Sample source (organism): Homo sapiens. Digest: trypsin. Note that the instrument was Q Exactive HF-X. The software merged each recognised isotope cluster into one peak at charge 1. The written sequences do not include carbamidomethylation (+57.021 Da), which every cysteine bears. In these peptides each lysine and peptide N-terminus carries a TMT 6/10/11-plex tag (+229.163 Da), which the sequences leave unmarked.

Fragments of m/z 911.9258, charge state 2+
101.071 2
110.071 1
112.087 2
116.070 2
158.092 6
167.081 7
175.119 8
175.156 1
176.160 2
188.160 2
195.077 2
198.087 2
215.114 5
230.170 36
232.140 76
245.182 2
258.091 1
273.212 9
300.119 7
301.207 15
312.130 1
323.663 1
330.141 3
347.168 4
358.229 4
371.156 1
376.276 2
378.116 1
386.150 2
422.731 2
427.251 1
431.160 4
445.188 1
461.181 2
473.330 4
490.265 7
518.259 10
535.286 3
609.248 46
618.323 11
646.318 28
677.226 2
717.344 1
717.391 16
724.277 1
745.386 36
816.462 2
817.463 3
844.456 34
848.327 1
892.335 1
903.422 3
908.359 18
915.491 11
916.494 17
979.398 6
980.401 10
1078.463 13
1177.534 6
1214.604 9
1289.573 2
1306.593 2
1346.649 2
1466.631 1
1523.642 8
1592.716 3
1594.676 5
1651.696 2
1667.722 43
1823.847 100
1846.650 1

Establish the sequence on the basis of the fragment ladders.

The precursor, m/z 911.9258 with charge state 2+, has neutral mass 1821.837 Da.

y series read C-terminus first; origin at water plus a proton (19.018):
y1 175.119: +156.101 = R
y2 232.140: +57.021 = G
y3 347.168: +115.028 = D
y5 609.248: +262.080 = a gap, perhaps D + F, or D + M(+15.99), or M + M
y6 724.277: +115.029 = D
y8 908.359: +184.082 = a gap, perhaps P + S
y9 979.398: +71.039 = A
y10 1078.463: +99.065 = V
y11 1177.534: +99.071 = V
Interval from the last y ion to the full peptide (MH+): 645.31 = a stretch that the mass alone does not identify

b series, N-terminal end first, starting from the mass of a proton (1.007):
b1 301.207: +300.200 = A with the terminal +229.16
b2 358.229: +57.022 = G
b3 518.259: +160.030 = C(+57.02)
b4 646.318: +128.059 = Q
b5 745.386: +99.068 = V
b6 844.456: +99.070 = V
b7 915.491: +71.035 = A
b 1214.604: +299.113 = a stretch that the mass alone does not identify

Together the steps give AGCQVVA[gap 184.082]D[gap 262.080]DGR, with each open stretch written as its mass.

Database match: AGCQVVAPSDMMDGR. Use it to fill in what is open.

Gap 184.082 -> PS (184.085)
Gap 262.080 -> MM (262.081)
Whole peptide: calculated 1821.837 Da, measured 1821.837.

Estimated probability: 99%
Peak annotations: 101.071 = Q immonium, 112.087 = R-NH3 immonium, 158.092 = y1-NH3, 175.119 = y1, 215.114 = y2-NH3, 230.170 = cleaved tag, 232.140 = y2, 273.212 = a1, 300.119 = int PSD, 301.207 = b1, 330.141 = y3-NH3, 347.168 = y3, 358.229 = b2, 371.156 = int APSD, 378.116 = int DMM, 431.160 = int PSDM, 445.188 = int GCQV, 461.181 = y4-NH3, 490.265 = a3, 518.259 = b3, 609.248 = y5, 618.323 = a4, 646.318 = b4, 677.226 = int PSDMMD, 717.391 = a5, 724.277 = y6, 745.386 = b5, 816.462 = a6, 844.456 = b6, 908.359 = y8, 915.491 = b7, 979.398 = y9, 1078.463 = y10, 1177.534 = y11, 1214.604 = b10